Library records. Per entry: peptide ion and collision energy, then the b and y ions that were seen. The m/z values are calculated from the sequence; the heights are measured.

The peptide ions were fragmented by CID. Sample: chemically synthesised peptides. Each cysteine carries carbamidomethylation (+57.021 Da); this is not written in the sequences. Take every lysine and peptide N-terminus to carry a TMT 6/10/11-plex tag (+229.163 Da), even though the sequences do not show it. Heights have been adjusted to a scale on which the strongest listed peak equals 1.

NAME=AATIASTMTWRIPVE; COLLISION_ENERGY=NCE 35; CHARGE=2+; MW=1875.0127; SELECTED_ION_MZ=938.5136
         M/Z        Abund        label
     301.207        0.110           b1
     344.182        0.110           y3
     372.244        0.130           b2
     457.266        0.040           y4
     473.292        0.260           b3
     516.271        0.010         y8^2
     566.795        0.020         y9^2
     586.376        0.250           b4
     610.311        0.010        y10^2
     613.367        0.090           y5
     645.829        0.020        y11^2
     657.413        0.280           b5
     702.371        0.040        y12^2
     710.384        1.000        b11^2
     744.445        0.250           b6
     752.895        0.150        y13^2
     766.926        0.580        b12^2
     788.414        0.060        y14^2
     799.446        0.130           y6
     815.453        0.270        b13^2
     845.493        0.100           b7
     864.987        0.620        b14^2
     900.494        0.140           y7
     976.534        0.050           b8
    1031.534        0.110           y8
    1077.581        0.140           b9
    1132.582        0.140           y9
    1219.614        0.270          y10
    1263.661        0.040          b10
    1290.651        0.410          y11
    1403.735        0.190          y12
    1419.762        0.050          b11
    1504.783        0.140          y13
    1532.846        0.120          b12
    1575.820        0.100          y14
    1629.898        0.020          b13
END

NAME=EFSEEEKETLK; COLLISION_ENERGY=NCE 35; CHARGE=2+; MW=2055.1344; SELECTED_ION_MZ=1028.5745
         M/Z        Abund        label
     359.213        0.190           b1
     376.276        0.360           y1
     489.360        0.170           y2
     506.281        0.180           b2
     538.858        0.150         y5^2
     590.407        0.380           y3
     593.313        0.130           b3
     603.379        0.140         y6^2
     667.900        0.220         y7^2
     669.353        0.090         b7^2
     719.450        0.260           y4
     722.356        0.280           b4
     732.422        0.060         y8^2
     733.874        0.160         b8^2
     775.938        0.190         y9^2
     784.398        0.250         b9^2
     840.940        0.220        b10^2
     849.472        1.000        y10^2
     851.398        0.380           b5
     980.441        0.430           b6
    1076.708        0.460           y5
    1205.751        0.300           y6
    1334.793        0.250           y7
    1337.699        0.230           b7
    1463.836        0.100           y8
    1466.741        0.390           b8
    1550.868        0.220           y9
    1567.789        0.170           b9
    1680.873        0.260          b10
    1697.936        0.160          y10
END

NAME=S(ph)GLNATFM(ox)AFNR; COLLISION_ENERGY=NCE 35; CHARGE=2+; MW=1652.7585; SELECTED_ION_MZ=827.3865
         M/Z        Abund        label
     289.162        0.070           y2
     397.169        0.410           b1
     436.230        0.130           y3
     454.190        0.020           b2
     487.232        0.040         y8^2
     507.267        0.280           y4
     544.253        0.040         y9^2
     567.274        0.270           b3
     600.795        0.060        y10^2
     629.306        0.020        y11^2
     654.303        0.310           y5
     681.317        0.320           b4
     752.354        0.330           b5
     801.371        0.330           y6
     853.402        0.040           b6
     902.419        0.430           y7
     973.456        0.400           y8
    1000.470        0.080           b7
    1087.499        0.470           y9
    1147.506        0.110           b8
    1200.583        0.130          y10
    1218.543        0.100           b9
    1257.604        1.000          y11
    1365.611        0.130          b10
    1479.654        0.120          b11
END

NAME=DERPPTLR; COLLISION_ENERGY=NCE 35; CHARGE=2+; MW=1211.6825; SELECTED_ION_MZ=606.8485
         M/Z        Abund        label
     175.119        0.030           y1
     288.203        0.010           y2
     292.182        0.020         y5^2
     345.197        0.300           b1
     370.232        0.130         y6^2
     412.727        0.020         b5^2
     434.754        1.000         y7^2
     474.240        0.110           b2
     486.303        0.020           y4
     519.793        0.060         b7^2
     583.356        0.310           y5
     630.341        0.120           b3
     739.457        0.060           y6
     868.500        0.220           y7
    1038.578        0.070           b7
END

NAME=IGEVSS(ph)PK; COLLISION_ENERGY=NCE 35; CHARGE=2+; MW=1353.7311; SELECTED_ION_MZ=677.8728
         M/Z        Abund        label
     343.254        0.010           b1
     376.276        0.090           y1
     473.328        0.330           y2
     506.749        0.070         y7^2
     529.318        0.030           b3
     628.387        1.000           b4
     640.327        0.020           y3
     715.419        0.010           b5
     727.359        0.010           y4
     882.417        0.070           b6
     979.470        0.010           b7
    1012.491        0.010           y7
END